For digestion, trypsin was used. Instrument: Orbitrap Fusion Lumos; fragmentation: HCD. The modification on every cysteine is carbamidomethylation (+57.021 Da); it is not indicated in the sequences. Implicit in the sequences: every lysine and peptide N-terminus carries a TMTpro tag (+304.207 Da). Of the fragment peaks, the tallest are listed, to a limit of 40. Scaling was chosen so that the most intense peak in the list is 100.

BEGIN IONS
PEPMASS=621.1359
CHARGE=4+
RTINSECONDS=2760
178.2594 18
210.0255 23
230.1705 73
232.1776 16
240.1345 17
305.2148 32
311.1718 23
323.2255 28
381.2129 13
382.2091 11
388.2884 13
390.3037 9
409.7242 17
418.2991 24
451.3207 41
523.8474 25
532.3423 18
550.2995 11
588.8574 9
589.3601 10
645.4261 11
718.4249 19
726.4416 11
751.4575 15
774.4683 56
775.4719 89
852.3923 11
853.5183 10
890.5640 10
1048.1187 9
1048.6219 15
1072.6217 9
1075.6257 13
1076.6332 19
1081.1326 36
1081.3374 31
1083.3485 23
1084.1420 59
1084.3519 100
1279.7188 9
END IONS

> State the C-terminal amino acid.
Residue: lysine (K).

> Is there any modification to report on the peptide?
No, none to report.

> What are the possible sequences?
LNLENKDYKK (99%)

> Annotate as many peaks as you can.
intact tag at 305.2148, a1+ at 390.3037, b1+ at 418.2991, y1+ at 451.3207, y3++ at 523.8474, b2+ at 532.3423, b3+ at 645.4261, b7++ at 718.4249, b4+ at 774.4683

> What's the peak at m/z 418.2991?
The ion b1+ gives the peak at m/z 418.2991; it corresponds to the first residue (L), charge 1+.

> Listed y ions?
y1 and y3.